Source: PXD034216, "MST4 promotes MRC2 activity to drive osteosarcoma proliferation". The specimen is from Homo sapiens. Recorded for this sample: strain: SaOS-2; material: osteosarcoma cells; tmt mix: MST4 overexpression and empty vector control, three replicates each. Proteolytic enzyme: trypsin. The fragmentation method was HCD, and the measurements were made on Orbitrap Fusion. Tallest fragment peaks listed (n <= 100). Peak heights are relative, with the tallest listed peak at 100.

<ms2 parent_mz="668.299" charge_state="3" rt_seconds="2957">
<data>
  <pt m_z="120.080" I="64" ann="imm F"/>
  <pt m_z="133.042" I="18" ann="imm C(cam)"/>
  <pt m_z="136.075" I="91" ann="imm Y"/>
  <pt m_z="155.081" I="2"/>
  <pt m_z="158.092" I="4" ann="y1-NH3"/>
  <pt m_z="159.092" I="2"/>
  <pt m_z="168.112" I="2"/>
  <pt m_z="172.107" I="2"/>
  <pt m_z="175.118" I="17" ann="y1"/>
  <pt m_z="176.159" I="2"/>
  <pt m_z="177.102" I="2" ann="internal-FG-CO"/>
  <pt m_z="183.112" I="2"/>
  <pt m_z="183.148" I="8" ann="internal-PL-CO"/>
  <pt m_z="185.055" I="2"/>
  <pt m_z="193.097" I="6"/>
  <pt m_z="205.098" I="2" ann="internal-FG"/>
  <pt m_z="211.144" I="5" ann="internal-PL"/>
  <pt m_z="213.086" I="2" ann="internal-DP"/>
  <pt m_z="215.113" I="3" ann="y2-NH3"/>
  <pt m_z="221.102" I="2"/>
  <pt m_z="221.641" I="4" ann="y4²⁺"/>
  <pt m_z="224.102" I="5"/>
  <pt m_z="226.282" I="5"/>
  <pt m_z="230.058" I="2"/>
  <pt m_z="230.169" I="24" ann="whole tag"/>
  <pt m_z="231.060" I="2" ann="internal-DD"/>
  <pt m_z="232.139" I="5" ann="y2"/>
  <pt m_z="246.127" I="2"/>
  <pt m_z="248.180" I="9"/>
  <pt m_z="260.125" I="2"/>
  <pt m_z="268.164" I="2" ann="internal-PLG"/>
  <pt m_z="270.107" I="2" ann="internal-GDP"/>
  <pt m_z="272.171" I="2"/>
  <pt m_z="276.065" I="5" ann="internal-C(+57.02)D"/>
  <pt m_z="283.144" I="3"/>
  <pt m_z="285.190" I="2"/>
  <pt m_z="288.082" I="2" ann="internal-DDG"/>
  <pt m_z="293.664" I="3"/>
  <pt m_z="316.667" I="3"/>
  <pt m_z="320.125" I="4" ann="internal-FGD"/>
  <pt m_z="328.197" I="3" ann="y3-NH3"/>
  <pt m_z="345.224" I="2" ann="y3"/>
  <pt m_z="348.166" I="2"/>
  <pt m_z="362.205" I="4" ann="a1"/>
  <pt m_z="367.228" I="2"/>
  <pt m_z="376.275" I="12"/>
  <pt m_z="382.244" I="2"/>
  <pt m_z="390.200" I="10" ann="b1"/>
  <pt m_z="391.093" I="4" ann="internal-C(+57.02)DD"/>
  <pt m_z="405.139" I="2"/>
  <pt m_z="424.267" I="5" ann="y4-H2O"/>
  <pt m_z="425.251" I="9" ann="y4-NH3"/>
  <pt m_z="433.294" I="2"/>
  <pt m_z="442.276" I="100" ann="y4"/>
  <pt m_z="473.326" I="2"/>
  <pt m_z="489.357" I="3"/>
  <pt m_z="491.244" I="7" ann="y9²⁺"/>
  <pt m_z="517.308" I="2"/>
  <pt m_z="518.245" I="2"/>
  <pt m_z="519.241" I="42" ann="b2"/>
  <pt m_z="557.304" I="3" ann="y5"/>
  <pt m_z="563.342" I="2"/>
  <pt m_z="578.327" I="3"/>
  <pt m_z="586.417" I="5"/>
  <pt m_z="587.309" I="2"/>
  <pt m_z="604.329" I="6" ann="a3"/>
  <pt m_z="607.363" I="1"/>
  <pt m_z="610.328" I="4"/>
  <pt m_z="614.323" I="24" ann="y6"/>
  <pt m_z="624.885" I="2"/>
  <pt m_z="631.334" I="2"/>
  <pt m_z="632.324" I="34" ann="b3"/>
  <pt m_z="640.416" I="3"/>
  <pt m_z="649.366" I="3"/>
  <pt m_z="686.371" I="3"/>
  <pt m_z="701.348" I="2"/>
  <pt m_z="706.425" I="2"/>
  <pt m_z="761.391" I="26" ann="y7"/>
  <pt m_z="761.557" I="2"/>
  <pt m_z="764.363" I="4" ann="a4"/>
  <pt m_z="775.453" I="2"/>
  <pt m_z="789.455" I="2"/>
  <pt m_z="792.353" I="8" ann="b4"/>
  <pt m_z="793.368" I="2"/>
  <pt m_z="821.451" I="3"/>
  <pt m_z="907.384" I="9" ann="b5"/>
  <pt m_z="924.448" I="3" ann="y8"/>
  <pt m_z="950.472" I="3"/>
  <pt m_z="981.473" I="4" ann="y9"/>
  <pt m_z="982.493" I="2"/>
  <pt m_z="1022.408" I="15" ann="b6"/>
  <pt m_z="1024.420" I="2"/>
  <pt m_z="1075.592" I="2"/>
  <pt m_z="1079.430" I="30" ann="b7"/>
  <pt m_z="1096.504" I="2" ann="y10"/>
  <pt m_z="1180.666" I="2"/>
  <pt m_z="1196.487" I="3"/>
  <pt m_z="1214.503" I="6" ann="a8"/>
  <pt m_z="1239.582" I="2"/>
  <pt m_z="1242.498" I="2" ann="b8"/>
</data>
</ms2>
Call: (+229.16)-C(+57.02)ELC(+57.02)DDGYFGDPLGR - confident
Modified residues: a TMT 6/10/11-plex tag on the N-terminus, carbamidomethylation on C1 and carbamidomethylation on C4; Theoretical neutral mass: 2001.8764 Da; Explained intensity: 81%; Source protein: Laminin subunit gamma-1 (LAMC1, P11047); Residues: 804-818; Taxon: Homo sapiens; Neutral mass: 2001.875 Da; Order not shown by the fragments: none